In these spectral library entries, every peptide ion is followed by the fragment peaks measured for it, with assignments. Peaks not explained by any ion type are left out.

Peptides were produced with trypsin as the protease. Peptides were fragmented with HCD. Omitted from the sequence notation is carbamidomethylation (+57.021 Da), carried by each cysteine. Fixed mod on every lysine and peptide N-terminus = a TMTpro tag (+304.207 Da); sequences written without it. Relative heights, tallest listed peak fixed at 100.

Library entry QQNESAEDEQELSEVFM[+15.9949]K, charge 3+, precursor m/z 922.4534
• 451.3205 → 100 (y1+)
• 681.4263 → 63 (y3-CH4SO+)
• 745.4249 → 61 (y3+)
• 804.4180 → 57 (b4+)
• 1091.5297 → 51 (b7+)
• 534.3581 → 39 (y2-CH4SO+)
• 598.3556 → 38 (y2+)
• 891.4483 → 38 (b5+)
• 962.4874 → 36 (b6+)
• 1335.5973 → 33 (b9+)
• 433.2737 → 31 (b1+)
• 305.2148 → 30 (cleaved tag)
• 1206.5553 → 29 (b8+)
• 215.1393 → 27 (internal-EL-CO)
• 258.1089 → 26 (internal-EQ)
• 245.0771 → 25 (internal-ED)
• 561.3320 → 23 (b2+)
• 780.4932 → 21 (y4-CH4SO+)
• 844.4926 → 20 (y4+)
• 240.0983 → 20 (internal-EQ-H2O)
• 675.3765 → 18 (b3+)
• 996.5694 → 18 (y6-CH4SO+)
• 1060.5693 → 17 (y6+)
• 217.0821 → 15 (internal-ES)
• 102.0555 → 14 (Imm-E)
• 373.2155 → 14 (y3++)
• 120.0811 → 14 (Imm-F)
• 243.1345 → 12 (internal-EL)
• 373.1362 → 12 (internal-DEQ)
• 101.0716 → 12 (Imm-Q)
• 201.1236 → 11 (internal-LS)
• 1463.6560 → 11 (b10+)
• 944.4765 → 10 (b6-H2O+)
• 909.5344 → 9 (y5-CH4SO+)
• 502.1782 → 8 (internal-EDEQ)
• 1592.6918 → 8 (b11+)
• 403.1469 → 8 (internal-SAED)
• 316.1142 → 8 (internal-AED)
Certainty: 0.99

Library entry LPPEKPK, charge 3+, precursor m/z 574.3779
• 418.2988 → 100 (b1+)
• 305.2146 → 61 (cleaved tag)
• 652.4156 → 58 (y6++)
• 548.3731 → 52 (y2+)
• 390.3038 → 50 (a1+)
• 451.3202 → 33 (y1+)
• 756.4583 → 19 (internal-PPEK)
• 603.8898 → 14 (y5++)
• 530.3635 → 5 (y2-H2O+)
• 1303.8243 → 5 (y6+)
• 490.8419 → 4 (y3++)
• 324.1553 → 4 (internal-PPE)
• 659.4028 → 4 (internal-PEK)
Certainty: 0.99

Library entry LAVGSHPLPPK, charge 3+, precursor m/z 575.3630
• 548.3732 → 100 (y2+)
• 110.0717 → 86 (Imm-H)
• 645.4257 → 81 (b4+)
• 451.3201 → 55 (y1+)
• 732.4564 → 50 (b5+)
• 323.2155 → 30 (y3++)
• 274.6900 → 29 (y2++)
• 435.2622 → 21 (b6++)
• 714.4479 → 19 (b5-H2O+)
• 418.2986 → 15 (b1+)
• 305.2146 → 15 (cleaved tag)
• 588.4050 → 14 (b3+)
• 489.3369 → 14 (b2+)
• 869.5172 → 11 (b6+)
• 426.2569 → 11 (b6-H2O++)
• 841.5239 → 8 (a6+)
• 704.4625 → 8 (a5+)
Certainty: 0.99

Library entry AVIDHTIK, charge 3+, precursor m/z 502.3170
• 110.0717 → 100 (Imm-H)
• 703.4316 → 69 (b4+)
• 451.3204 → 43 (y1+)
• 475.3205 → 31 (b2+)
• 564.4047 → 29 (y2+)
• 376.2519 → 21 (b1+)
• 665.4525 → 21 (y3+)
• 420.7490 → 14 (b5++)
• 588.4047 → 13 (b3+)
• 462.2676 → 11 (b6-H2O++)
• 305.2147 → 10 (cleaved tag)
• 392.7540 → 7 (y4-H2O++)
• 253.0933 → 7 (internal-DH)
• 471.2731 → 6 (b6++)
• 225.0984 → 5 (internal-DH-CO)
• 239.1142 → 5 (internal-HT)
• 496.3130 → 5 (parent-H2O+++)
• 348.2569 → 4 (a1+)
• 447.3260 → 3 (a2+)
• 802.5117 → 3 (y4+)
• 411.7437 → 3 (b5-H2O++)
• 784.5004 → 3 (y4-H2O+)
• 221.1035 → 2 (internal-HT-H2O)
• 336.1306 → 2 (internal-DHT-H2O)
• 647.4421 → 2 (y3-H2O+)
• 840.4904 → 2 (b5+)
• 401.7596 → 2 (y4++)
• 675.4319 → 2 (a4+)
• 917.5387 → 2 (y5+)
• 560.4103 → 2 (a3+)
• 354.1413 → 2 (internal-DHT)
• 229.1186 → 2 (internal-ID)
• 450.2679 → 1 (y5-H2O++)
• 366.1772 → 1 (internal-IDH)
• 899.5266 → 1 (y5-H2O+)
Certainty: 0.99